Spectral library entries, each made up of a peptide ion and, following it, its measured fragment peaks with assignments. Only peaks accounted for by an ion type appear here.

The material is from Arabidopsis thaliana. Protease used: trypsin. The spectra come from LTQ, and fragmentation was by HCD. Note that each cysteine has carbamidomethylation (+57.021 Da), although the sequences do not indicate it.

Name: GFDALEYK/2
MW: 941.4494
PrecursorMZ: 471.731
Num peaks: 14
102.06 10 immonium E
120.08 100 immonium F
129.10 46 y1-H2O
130.09 20 y1-NH3
136.08 65 immonium Y
147.11 39 y1
177.10 56 a2
205.10 9 b2
310.18 16 y2
421.21 4 y3-H2O
439.22 4 y3
552.30 4 y4
623.34 7 y5
738.37 14 y6
Match probability: 0.99